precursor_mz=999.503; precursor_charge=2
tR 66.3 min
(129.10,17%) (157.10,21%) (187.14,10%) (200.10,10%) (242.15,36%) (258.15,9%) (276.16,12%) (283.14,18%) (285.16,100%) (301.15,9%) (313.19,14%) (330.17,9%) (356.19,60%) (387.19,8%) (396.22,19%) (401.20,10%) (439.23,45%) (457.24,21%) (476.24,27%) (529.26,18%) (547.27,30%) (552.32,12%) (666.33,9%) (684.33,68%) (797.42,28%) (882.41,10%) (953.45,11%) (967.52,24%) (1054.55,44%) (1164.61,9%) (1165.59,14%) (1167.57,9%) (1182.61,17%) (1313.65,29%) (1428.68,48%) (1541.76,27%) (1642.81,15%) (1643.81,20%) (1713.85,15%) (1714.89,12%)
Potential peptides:
1. (carb)-LQATLDMQSGIIHAAEEK - 0.99
Modifications: carbamylation on the N-terminus | Share of listed intensity explained: 87% | Organism: Homo sapiens | Precursor neutral mass: 1996.991 Da | Order not shown by the fragments: G10-I11, A15-E16, E17-K18
Ions assigned: a1 at 129.10 | b1 at 157.10 | internal QA at 200.10 | y2-H2O at 258.15 | y2 at 276.16 | internal QAT-H2O at 283.14 | b2 at 285.16 | internal QAT at 301.15 | internal TLD at 330.17 | b3 at 356.19 | y3-H2O at 387.19 | internal ATLD at 401.20 | b4-H2O at 439.23 | b4 at 457.24 | y4 at 476.24 | y5-H2O at 529.26 | y5 at 547.27 | b5-H2O at 552.32 | y6-H2O at 666.33 | y6 at 684.33 | y7 at 797.42 | y9 at 967.52 | y10 at 1054.55 | y11-H2O at 1164.61 | y11-NH3 at 1165.59 | y11 at 1182.61 | y12 at 1313.65 | y13 at 1428.68 | y14 at 1541.76 | y15 at 1642.81 | y15 isotope at 1643.81 | y16 at 1713.85

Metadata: Sample source (organism): Homo sapiens. The sample: clinical group: histologically normal; time: adult; material: monocytes; extract: basic reversed-phase peptide fractionation; method: basic reversed-phase fractionation, LTQ Orbitrap Elite; fraction: 14. Protease used: trypsin. Which fragmentation method? HCD.